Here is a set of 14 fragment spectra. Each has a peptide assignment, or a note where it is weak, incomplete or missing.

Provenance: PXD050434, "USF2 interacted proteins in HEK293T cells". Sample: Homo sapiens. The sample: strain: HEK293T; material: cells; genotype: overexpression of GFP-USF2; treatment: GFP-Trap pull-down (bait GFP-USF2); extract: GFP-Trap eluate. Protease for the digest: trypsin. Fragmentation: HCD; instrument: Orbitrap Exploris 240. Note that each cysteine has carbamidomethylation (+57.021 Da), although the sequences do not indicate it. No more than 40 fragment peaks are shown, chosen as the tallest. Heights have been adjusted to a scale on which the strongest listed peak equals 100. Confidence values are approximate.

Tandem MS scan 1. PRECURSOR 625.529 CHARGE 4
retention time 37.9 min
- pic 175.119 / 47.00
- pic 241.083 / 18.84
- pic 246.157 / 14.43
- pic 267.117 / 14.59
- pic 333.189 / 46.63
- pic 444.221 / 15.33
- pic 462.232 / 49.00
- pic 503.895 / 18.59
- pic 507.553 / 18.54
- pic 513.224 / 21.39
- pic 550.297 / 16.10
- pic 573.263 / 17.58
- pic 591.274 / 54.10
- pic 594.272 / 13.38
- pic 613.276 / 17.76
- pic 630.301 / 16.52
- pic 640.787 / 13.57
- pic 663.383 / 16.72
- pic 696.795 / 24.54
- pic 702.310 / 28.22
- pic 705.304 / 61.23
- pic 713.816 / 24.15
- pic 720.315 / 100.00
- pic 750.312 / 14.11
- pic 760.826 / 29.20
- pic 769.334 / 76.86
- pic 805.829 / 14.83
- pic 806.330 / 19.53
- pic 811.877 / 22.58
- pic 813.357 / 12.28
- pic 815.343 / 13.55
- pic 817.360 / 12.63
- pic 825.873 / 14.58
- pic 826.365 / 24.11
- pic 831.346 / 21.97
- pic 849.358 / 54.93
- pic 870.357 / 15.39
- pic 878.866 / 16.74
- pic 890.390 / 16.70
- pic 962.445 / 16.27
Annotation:
  720.315 y6
  769.334 b12++
  705.304 b11++
  849.358 y7
  591.274 y5
  462.232 y4
  175.119 y1
  333.189 y3
  760.826 b12-NH3++
  702.310 y6-H2O
  696.795 b11-NH3++
  831.346 y7-H2O
  806.330 y13-NH3++
  613.276 b5-NH3
  573.263 y5-H2O
  878.866 y14++
  890.390 b14++
  630.301 b5
  962.445 y8
  870.357 y14-NH3++
  444.221 y4-H2O
  805.829 y13-H2O++
  825.873 b13++
  246.157 y2
  750.312 y12++
  640.787 b10++
  817.360 b13-NH3++
Peptide candidates:
#1 KMQQNIQELEEQLEEEESAR with a calcium ion in place of two protons (+37.947 Da) (unlocalised)	90%
Source protein: Myosin-9 (MYH9, P35579) | Protein positions: 940-959

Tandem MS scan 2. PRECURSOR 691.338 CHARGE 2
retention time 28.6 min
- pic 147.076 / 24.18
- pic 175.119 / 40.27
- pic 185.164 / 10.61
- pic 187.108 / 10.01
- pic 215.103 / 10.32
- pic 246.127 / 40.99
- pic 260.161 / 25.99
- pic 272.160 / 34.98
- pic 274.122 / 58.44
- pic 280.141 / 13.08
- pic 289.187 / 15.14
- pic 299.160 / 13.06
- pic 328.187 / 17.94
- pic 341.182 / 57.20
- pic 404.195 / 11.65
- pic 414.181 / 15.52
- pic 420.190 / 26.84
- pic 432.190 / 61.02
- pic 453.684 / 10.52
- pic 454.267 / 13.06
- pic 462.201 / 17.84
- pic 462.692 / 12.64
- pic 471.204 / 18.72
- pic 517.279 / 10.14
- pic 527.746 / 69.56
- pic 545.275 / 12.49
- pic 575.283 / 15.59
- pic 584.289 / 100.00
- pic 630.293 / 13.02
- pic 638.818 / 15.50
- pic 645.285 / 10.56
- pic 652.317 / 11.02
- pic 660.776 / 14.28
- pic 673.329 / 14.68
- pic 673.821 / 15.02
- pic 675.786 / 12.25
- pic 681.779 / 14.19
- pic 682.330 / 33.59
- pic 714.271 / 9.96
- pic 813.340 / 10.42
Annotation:
  584.289 y9++
  527.746 y8++
  175.119 y1
  682.330 parent-H2O++
  471.204 y7++
  328.187 b3
  462.201 y7-H2O++
  462.692 y7-NH3++
  813.340 y6
  215.103 b2
  187.108 a2
  714.271 y5
Peptide candidates:
#1 DVLLQVDDERR and an aluminium ion in place of three protons (+23.958 Da), position not fixed by the fragments	90%
Source protein: Myosin-9 (MYH9, P35579) | Protein positions: 1846-1856

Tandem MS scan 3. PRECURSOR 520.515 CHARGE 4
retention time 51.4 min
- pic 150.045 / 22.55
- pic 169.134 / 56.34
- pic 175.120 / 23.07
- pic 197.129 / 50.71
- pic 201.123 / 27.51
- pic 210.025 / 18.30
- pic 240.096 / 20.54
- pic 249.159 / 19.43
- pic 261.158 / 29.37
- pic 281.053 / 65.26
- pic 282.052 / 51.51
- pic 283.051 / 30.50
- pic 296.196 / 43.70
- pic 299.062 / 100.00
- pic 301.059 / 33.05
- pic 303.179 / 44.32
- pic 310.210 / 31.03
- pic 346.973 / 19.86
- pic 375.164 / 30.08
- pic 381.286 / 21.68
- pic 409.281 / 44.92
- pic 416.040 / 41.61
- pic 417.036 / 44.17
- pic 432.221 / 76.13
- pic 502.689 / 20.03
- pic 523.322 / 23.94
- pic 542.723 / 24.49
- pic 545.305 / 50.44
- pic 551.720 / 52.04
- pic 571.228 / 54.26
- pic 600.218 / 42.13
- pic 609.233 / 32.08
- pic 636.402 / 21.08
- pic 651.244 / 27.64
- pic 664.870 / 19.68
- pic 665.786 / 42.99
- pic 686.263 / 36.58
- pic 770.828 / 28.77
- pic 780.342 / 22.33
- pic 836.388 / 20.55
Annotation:
  551.720 y9++
  409.281 b4
  600.218 y10-H2O++
  609.233 y10++
  310.210 b3
  770.828 y14-NH3++
  542.723 y9-H2O++
  381.286 a4
  636.402 b7
Peptide candidates:
#1 LPVVIGGLLDVDCSEDVIK with a calcium ion in place of two protons (+37.947 Da); the site is not settled	40%

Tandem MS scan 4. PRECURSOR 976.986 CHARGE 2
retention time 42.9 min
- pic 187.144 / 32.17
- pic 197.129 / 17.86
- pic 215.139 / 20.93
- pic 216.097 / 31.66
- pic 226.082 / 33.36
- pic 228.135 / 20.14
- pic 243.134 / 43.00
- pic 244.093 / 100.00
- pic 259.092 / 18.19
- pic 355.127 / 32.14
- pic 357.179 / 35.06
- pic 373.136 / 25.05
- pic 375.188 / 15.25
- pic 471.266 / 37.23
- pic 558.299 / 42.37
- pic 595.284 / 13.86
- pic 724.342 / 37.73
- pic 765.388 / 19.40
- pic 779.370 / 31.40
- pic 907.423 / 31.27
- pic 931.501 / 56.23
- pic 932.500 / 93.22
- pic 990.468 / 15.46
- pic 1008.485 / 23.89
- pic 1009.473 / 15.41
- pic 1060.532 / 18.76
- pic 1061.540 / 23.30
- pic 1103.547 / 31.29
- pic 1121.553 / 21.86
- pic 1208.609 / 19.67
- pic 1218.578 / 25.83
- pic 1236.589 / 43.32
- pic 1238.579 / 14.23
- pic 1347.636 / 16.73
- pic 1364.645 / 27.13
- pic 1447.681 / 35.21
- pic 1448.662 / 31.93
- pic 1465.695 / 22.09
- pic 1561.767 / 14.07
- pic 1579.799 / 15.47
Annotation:
  244.093 internal EN
  1236.589 b11
  243.134 y2-H2O
  724.342 b13-H2O++
  1447.681 b13-H2O
  357.179 y3-H2O
  226.082 internal EN-H2O
  187.144 internal TL-CO
  355.127 b3-H2O
  1448.662 b13-NH3
  216.097 internal EN-CO
  779.370 b7
  1103.547 b10-H2O
  907.423 b8
  1364.645 b12
  1218.578 b11-H2O
  373.136 b3
  1008.485 b9
  1465.695 b13
  1121.553 b10
  215.139 internal TL
  228.135 internal LN
  259.092 b2
  197.129 internal TL-H2O
  1347.636 b12-NH3
  990.468 b9-H2O
  375.188 y3
  1561.767 b14-NH3
Peptide candidates:
#1 EENVGLHQTLDQTLNEL	99%
Modifications: none | Share of listed intensity explained: 69% | Cleavages seen: 10 of 16 | Source protein: Tropomyosin alpha-4 chain (TPM4, P67936) | Protein positions: 229-245 | Cleavage: one end was not made by the enzyme | Residues the ladder does not order: V4-H7, N15-L17

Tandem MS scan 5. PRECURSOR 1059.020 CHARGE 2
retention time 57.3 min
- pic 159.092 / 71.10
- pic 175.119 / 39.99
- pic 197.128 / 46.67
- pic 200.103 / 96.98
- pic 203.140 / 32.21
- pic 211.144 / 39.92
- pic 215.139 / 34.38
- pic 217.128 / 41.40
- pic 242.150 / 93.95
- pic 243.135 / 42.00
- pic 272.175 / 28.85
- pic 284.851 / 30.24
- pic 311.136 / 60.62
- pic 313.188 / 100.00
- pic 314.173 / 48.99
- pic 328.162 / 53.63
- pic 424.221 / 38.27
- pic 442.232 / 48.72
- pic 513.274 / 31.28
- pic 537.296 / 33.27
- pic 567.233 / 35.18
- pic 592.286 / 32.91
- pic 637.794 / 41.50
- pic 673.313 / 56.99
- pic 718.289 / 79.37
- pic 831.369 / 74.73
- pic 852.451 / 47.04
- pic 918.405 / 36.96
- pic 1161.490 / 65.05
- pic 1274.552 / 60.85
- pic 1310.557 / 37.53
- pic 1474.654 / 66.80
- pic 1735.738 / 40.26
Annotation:
  313.188 y3-H2O
  718.289 b7
  831.369 b8
  1474.654 b14
  1161.490 b11
  328.162 internal QAQ
  314.173 y3-NH3
  442.232 internal QIAE
  243.135 b2
  918.405 b9
  215.139 a2
  203.140 y2
  513.274 y5-NH3
Peptide candidates:
#1 LEGDSTDLSDQIAELQAQIA	90%
Modifications: none | Share of listed intensity explained: 42% | Cleavages seen: 7 of 19 | Source protein: Myosin-9 (MYH9, P35579) | Protein positions: 1053-1072 | Cleavage: one end was not made by the enzyme | Residues the ladder does not order: L1-E2, G3-D7, D10-Q11, I12-E14, L15-Q18, I19-A20

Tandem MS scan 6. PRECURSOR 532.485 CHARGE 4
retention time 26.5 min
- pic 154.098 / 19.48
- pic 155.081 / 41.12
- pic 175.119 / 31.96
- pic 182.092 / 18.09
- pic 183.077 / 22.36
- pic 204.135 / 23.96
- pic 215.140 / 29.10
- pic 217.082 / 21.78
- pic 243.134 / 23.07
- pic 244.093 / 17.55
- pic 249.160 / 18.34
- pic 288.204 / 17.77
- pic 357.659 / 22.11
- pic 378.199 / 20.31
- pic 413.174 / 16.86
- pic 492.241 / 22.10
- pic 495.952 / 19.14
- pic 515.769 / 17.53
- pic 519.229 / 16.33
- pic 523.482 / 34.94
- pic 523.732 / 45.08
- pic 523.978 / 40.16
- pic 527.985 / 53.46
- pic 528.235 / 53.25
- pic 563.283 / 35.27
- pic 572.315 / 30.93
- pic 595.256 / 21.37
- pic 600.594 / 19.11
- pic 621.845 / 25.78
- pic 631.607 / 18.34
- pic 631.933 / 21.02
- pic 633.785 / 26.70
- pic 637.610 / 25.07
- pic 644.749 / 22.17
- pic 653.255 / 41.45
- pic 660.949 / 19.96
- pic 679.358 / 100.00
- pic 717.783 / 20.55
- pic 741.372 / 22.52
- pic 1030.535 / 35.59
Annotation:
  527.985 parent-H2O++++
  528.235 parent-NH3++++
  653.255 b11-NH3++
  563.283 y6
  204.135 y2
  741.372 b6
  183.077 b2-NH3
  492.241 y5
  595.256 b10-H2O++
  717.783 b12-NH3++
  378.199 y4
  600.594 y16+++
  182.092 b2-H2O
Peptide candidates:
#1 QAQQERDELADEIANSSGK plus a calcium ion in place of two protons (+37.947 Da), site not determined	40%

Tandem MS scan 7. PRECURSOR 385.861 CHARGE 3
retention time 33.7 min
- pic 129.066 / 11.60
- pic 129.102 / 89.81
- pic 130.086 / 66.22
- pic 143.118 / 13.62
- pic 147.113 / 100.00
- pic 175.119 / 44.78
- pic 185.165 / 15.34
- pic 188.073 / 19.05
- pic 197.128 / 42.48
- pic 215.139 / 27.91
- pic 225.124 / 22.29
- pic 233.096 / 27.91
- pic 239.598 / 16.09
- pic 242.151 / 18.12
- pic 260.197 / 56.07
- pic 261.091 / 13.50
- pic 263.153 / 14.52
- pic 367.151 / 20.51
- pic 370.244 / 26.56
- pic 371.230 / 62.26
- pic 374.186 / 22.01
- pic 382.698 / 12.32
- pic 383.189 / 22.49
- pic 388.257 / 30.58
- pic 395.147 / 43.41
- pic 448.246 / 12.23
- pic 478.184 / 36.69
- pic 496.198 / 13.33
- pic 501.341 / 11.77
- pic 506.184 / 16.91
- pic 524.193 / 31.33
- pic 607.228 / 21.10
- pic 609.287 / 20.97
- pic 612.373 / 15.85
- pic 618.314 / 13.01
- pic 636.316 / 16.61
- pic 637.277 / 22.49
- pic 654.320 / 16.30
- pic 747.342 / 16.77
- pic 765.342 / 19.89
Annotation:
  147.113 y1
  129.102 y1-H2O
  130.086 y1-NH3
  371.230 y3-NH3
  260.197 y2
  524.193 internal ELQE(al)
  388.257 y3
  233.096 a2
  370.244 y3-H2O
  383.189 y6-NH3++
  261.091 b2
  382.698 y6-H2O++
  448.246 y7++
  501.341 y4
Peptide candidates:
#1 MELQEIQLK with an aluminium ion in place of three protons (+23.958 Da); the site is not settled	45%
#2 MEIQEIQLK, carrying an aluminium ion in place of three protons (+23.958 Da) at an undetermined site	45%
The I/L forms fit the peaks equally well.

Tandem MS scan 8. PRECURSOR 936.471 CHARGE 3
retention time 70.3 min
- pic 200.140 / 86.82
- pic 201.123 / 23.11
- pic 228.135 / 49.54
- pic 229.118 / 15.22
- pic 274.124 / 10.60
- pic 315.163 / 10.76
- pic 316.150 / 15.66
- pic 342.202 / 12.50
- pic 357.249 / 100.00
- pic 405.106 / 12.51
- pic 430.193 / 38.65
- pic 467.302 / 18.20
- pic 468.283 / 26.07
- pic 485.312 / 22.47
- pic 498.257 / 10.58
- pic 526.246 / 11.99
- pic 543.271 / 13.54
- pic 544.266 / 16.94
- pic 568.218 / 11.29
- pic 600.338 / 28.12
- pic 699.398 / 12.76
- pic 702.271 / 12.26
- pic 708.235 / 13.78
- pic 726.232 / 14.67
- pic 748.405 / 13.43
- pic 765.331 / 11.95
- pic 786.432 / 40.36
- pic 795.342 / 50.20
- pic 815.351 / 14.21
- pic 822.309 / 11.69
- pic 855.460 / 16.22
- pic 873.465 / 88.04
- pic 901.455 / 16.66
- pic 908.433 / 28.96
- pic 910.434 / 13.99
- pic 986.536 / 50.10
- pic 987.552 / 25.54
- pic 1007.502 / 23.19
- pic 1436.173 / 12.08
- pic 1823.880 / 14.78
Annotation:
  357.249 y3
  873.465 y8
  200.140 a2
  795.342 b7
  986.536 y9
  228.135 b2
  786.432 y7
  430.193 b4
  908.433 b8
  600.338 y5
  468.283 y4-NH3
  1007.502 b9
  201.123 internal LS
  485.312 y4
  855.460 y8-H2O
  316.150 internal LSD
  229.118 internal DL
  543.271 b5
  699.398 y6
  405.106 internal CED
  342.202 internal DLI
  702.271 internal PSLCED
  526.246 b5-NH3
  315.163 b3
  274.124 internal LC
Peptide candidates:
#1 NLSDLIDLVPSLCEDLLSSVDQPLK, carrying an aluminium ion in place of three protons (+23.958 Da) at an undetermined site	90%
Source protein: F-actin-capping protein subunit beta (CAPZB, P47756) | Protein positions: 24-48

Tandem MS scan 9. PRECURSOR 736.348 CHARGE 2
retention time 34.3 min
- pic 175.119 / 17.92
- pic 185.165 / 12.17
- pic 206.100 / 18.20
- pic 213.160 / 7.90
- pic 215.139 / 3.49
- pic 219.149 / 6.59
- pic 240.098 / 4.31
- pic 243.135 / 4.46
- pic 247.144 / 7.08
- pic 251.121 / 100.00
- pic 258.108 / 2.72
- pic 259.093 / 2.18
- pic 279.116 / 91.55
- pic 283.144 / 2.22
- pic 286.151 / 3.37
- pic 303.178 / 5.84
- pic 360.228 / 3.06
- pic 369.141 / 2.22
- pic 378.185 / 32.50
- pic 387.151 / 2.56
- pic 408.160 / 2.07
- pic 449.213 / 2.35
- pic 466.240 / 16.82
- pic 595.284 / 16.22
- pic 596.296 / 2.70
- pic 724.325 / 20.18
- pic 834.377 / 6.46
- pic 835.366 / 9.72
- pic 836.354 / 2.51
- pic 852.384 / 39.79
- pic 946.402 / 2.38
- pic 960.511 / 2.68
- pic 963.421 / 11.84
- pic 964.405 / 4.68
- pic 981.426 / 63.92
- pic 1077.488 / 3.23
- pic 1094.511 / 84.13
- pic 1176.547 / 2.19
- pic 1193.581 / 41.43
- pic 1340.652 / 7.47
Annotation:
  251.121 a2
  279.116 b2
  1094.511 y8
  981.426 y7
  1193.581 y9
  852.384 y6
  378.185 b3
  724.325 y5
  175.119 y1
  466.240 y3
  595.284 y4
  185.165 internal VL-CO
  963.421 y7-H2O
  213.160 internal VL
  1340.652 y10
  247.144 internal FV
  219.149 internal FV-CO
  834.377 y6-H2O
  303.178 y2
  964.405 y7-NH3
  243.135 internal LE
  240.098 internal EQ-H2O
  215.139 internal LE-CO
  286.151 y2-NH3
  1077.488 y8-NH3
  360.228 internal FVL
  258.108 internal EQ
  387.151 internal EQE
  449.213 y3-NH3
  369.141 internal EQE-H2O
  1176.547 y9-NH3
  259.093 internal EE
Peptide candidates:
#1 MFVLEQEEYQR	99%
Modifications: none | Share of listed intensity explained: 94% | Cleavages seen: 10 of 10 | Source protein: Myosin-14 (MYH14, Q7Z406) | Protein positions: 510-520 | Cleavage: one end was not made by the enzyme | Residues the ladder does not order: none

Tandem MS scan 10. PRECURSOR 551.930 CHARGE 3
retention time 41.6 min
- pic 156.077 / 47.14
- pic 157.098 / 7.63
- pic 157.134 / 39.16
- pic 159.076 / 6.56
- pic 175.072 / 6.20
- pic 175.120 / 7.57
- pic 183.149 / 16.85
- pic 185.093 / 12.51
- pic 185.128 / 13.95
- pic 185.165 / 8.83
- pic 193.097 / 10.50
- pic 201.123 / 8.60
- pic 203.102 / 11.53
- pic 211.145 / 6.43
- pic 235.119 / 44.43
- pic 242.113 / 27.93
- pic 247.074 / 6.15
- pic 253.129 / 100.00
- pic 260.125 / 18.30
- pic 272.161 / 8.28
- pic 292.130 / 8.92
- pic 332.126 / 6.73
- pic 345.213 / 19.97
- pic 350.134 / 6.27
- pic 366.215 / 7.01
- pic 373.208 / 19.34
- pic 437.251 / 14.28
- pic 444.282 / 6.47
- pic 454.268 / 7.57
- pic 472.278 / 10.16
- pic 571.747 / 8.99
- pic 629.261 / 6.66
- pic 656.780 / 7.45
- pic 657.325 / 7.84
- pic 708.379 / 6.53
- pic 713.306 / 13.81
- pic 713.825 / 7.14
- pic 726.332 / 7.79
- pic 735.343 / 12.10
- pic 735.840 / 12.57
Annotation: none made
Peptide candidates: no reliable match

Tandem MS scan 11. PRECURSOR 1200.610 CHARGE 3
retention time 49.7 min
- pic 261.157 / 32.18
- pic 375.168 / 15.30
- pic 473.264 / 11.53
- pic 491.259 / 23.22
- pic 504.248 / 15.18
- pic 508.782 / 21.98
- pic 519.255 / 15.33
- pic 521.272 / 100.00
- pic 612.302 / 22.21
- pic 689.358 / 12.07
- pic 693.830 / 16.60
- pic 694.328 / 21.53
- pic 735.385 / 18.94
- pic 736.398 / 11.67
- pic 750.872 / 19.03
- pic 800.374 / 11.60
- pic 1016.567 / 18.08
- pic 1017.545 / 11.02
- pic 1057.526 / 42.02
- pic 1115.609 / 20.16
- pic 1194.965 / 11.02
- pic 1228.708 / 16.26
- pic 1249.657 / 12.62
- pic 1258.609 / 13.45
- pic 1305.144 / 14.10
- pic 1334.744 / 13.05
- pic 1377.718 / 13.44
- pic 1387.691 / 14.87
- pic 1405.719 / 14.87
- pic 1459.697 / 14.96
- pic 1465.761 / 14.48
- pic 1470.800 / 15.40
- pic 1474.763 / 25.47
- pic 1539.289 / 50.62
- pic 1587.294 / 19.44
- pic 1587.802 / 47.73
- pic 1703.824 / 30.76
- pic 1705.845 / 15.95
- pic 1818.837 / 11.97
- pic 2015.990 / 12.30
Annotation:
  521.272 y4
  1587.802 b27++ isotope
  261.157 y2
  612.302 b9++
  694.328 b10++ isotope
  1587.294 b27++
  693.830 b10++
  375.168 internal PYN
  504.248 y4-NH3
  1465.761 b25-NH3++
  800.374 b6
Peptide candidates:
#1 EERTFHIFYYLLSGAGEHLKTDLLLEPYNK selected as M+3	60%

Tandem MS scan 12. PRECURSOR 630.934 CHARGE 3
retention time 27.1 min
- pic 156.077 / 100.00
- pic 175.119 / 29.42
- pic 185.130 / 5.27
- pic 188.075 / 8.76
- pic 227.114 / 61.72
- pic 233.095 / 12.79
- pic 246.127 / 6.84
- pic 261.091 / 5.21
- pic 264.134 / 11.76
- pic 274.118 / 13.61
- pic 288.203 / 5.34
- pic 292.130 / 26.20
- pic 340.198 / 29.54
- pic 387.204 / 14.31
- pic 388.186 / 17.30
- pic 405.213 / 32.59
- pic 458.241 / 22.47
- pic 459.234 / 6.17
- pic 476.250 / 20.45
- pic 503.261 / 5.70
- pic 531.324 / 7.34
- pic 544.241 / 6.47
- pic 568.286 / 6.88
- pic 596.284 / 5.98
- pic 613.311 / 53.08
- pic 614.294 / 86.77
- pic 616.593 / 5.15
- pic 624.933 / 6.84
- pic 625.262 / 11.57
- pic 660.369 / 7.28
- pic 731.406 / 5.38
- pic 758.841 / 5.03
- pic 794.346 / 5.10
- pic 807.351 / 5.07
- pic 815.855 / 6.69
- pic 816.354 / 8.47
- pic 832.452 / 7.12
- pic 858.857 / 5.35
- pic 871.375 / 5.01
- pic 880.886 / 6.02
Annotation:
  175.119 y1
  233.095 a2
  625.262 parent-NH3+++
  816.354 y14++ isotope
  531.324 y4
  660.369 y5
  832.452 y7
  624.933 parent-H2O+++
  815.855 y14++
  544.241 y14+++
  731.406 y6
  261.091 b2
  807.351 y14-NH3++
  871.375 y15-H2O++
Peptide candidates:
#1 MEDSVGCLETAEEVKR with a calcium ion in place of two protons (+37.947 Da); the site is not settled	40%

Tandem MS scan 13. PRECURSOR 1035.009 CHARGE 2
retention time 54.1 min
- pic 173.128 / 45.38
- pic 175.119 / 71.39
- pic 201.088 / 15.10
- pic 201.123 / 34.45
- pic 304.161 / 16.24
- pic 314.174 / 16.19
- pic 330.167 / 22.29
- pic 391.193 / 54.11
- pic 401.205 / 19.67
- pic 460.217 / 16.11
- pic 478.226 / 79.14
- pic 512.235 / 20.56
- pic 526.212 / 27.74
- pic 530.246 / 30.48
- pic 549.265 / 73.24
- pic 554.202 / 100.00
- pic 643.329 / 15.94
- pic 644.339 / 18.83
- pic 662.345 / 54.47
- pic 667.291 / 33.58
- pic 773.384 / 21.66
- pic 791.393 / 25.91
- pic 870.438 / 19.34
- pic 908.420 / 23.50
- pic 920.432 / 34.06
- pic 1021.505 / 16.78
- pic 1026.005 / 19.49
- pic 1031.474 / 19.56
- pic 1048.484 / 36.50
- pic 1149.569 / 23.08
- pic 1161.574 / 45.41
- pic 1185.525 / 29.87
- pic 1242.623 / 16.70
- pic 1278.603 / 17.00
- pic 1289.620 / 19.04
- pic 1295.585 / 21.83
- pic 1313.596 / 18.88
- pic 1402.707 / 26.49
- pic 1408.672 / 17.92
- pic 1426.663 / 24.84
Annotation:
  554.202 b5
  478.226 y4
  549.265 y5
  175.119 y1
  662.345 y6
  391.193 y3
  1161.574 y10
  173.128 a2
  1048.484 y9
  201.123 b2
  920.432 y8
  667.291 b6
  526.212 a5
  1402.707 y12
  791.393 y7
  908.420 b8
  1149.569 b10
  330.167 b3
  773.384 y7-H2O
  401.205 b4
  1031.474 y9-NH3
  1026.005 parent-H2O++
  870.438 y15++
  1289.620 y11
  644.339 y6-H2O
  1278.603 b11
  1021.505 b9
  304.161 y2
  314.174 internal LEA
  460.217 y4-H2O
  201.088 internal EA
Peptide candidates:
#1 SLEAEILQLQEELASSER plus an aluminium ion in place of three protons (+23.958 Da), site not determined	90%
Source protein: Myosin-10 (MYH10, P35580) | Protein positions: 1684-1701

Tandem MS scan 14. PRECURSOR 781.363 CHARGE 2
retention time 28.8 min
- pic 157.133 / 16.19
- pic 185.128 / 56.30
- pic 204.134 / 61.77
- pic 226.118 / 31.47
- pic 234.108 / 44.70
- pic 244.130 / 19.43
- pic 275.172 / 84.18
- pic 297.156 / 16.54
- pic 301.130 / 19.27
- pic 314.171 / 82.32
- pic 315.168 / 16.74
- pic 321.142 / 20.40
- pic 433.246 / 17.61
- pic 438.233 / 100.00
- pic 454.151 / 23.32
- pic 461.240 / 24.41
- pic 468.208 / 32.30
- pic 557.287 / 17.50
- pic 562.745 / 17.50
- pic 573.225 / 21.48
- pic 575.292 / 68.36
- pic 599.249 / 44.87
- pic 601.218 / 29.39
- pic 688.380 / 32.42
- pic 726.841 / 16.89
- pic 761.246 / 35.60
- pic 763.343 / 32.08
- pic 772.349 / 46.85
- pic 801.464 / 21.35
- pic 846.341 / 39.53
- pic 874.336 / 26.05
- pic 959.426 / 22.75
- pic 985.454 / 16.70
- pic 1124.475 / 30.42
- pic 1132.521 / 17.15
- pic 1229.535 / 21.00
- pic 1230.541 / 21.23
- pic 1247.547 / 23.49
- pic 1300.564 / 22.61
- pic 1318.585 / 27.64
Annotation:
  438.233 y4
  275.172 y3
  575.292 y5
  204.134 y2
  772.349 parent-H2O++
  846.341 a7
  761.246 b6
  688.380 y6
  226.118 b2-H2O
  1124.475 b9
  601.218 b5
  1318.585 y11
  874.336 b7
  1247.547 y10
  454.151 b4
  1300.564 y11-H2O
  573.225 a5
  801.464 y7
  1230.541 y10-H2O isotope
  1229.535 y10-H2O
  244.130 b2
  301.130 internal HY
  562.745 b9++
  315.168 b3
  297.156 b3-H2O
Peptide candidates:
#1 DKADFCIIHYAGK and an aluminium ion in place of three protons (+23.958 Da), position not fixed by the fragments	90%